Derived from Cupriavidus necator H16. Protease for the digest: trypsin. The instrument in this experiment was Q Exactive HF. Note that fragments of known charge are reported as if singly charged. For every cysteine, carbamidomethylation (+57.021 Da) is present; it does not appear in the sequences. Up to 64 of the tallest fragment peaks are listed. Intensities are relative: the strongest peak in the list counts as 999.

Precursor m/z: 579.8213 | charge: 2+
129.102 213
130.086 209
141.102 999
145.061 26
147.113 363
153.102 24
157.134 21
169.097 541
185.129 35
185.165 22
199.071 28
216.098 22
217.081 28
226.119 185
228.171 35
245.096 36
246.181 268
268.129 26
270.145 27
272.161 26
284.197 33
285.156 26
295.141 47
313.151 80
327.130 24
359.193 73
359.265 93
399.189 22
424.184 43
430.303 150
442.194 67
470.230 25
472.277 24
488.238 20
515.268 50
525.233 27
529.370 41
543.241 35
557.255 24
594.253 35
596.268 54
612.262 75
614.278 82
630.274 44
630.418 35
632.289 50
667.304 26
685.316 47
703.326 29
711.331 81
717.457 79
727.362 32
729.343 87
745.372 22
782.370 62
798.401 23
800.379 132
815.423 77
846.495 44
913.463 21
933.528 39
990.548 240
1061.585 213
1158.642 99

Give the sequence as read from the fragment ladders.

The precursor's neutral mass is 1157.628 Da, given m/z 579.8213 and charge 2+.

Stepping through the y ions from the C-terminus, beginning from water plus a proton (19.018):
y1 147.113: +128.095 = K
y2 246.181: +99.068 = V
y3 359.265: +113.084 = L/I
y4 430.303: +71.038 = A
y5 529.370: +99.067 = V
y6 630.418: +101.048 = T
y7 717.457: +87.039 = S
y8 846.495: +129.038 = E
y9 933.528: +87.033 = S
y10 990.548: +57.020 = G
y11 1061.585: +71.037 = A
Mass difference, last y ion to MH+: 97.05 = P

The b ions, taken from the N-terminus, build up from a proton (1.007):
b2 169.097: +168.090 = tentatively A + P, order unknown
b3 226.119: +57.022 = G
b4 313.151: +87.032 = S
b5 442.194: +129.043 = E
b7 630.274: +188.080 = tentatively G + M, or S + T, order unknown
b8 729.343: +99.069 = V
b9 800.379: +71.036 = A
b10 913.463: +113.084 = L/I
Going from the last b ion to the whole peptide (MH+ minus water): 227.16 = tentatively K + V, order unknown

The peptide that matches is PAGSESTVAIVK, with a calculated mass of 1157.629 Da. Caveat: nothing in these steps tells L from I.

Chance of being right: 99%
Ions assigned: 129.102 y1-H2O, 130.086 y1-NH3, 141.102 a2, 145.061 GS internal, 147.113 y1, 157.134 AI-CO internal, 169.097 b2, 185.129 AI internal, 199.071 SE-H2O internal, 216.098 AGS internal, 217.081 SE internal, 226.119 b3, 228.171 y2-H2O, 246.181 y2, 272.161 TVA internal, 284.197 VAI internal, 285.156 a4, 295.141 b4-H2O, 313.151 b4, 359.193 STVA internal, 359.265 y3, 424.184 b5-H2O, 430.303 y4, 442.194 b5, 529.370 y5, 612.262 b7-H2O, 630.274 b7, 630.418 y6, 711.331 b8-H2O, 717.457 y7, 729.343 b8, 782.370 b9-H2O, 800.379 b9, 846.495 y8, 913.463 b10, 933.528 y9, 990.548 y10, 1061.585 y11, 1158.642 prec